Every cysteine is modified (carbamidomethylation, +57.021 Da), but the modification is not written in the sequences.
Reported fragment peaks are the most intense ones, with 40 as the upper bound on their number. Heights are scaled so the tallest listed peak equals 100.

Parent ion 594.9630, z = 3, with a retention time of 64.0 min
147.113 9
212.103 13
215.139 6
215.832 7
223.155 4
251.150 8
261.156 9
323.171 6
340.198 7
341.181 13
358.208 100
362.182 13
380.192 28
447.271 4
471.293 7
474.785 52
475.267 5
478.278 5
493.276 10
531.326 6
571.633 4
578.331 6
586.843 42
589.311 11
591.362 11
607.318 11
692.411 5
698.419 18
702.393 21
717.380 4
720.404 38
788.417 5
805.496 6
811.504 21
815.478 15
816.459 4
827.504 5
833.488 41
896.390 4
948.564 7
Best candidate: CHELDLQVAALQEEK
Confidence: 90%
Other possibilities: -
Calculated mass: 1781.8618 Da | Matched intensity: 4% | Backbone bonds with an ion: 4 of 14 | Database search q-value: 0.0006 | Source protein: Hook microtubule tethering protein 3 (HOOK3, A0A3Q1LF92) | Precursor neutral mass: 1781.867 Da | Residues the ladder does not order: C1-Q7, A10-E14
Peak annotations:
147.113 9 y1
212.103 13 n/a
215.139 6 n/a
215.832 7 n/a
223.155 4 n/a
251.150 8 n/a
261.156 9 n/a
323.171 6 n/a
340.198 7 n/a
341.181 13 n/a
358.208 100 n/a
362.182 13 n/a
380.192 28 n/a
447.271 4 n/a
471.293 7 n/a
474.785 52 n/a
475.267 5 n/a
478.278 5 n/a
493.276 10 n/a
531.326 6 n/a
571.633 4 n/a
578.331 6 n/a
586.843 42 n/a
589.311 11 n/a
591.362 11 n/a
607.318 11 n/a
692.411 5 n/a
698.419 18 n/a
702.393 21 n/a
717.380 4 y6
720.404 38 n/a
788.417 5 y7
805.496 6 n/a
811.504 21 n/a
815.478 15 n/a
816.459 4 n/a
827.504 5 n/a
833.488 41 n/a
896.390 4 b7
948.564 7 n/a

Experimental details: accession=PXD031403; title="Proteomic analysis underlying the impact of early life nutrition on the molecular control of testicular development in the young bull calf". Sample source (organism): Bos taurus. Sample conditions: material: testes parenchyma. Proteolysis was carried out with trypsin. Acquisition details: instrument Q Exactive, fragmentation HCD.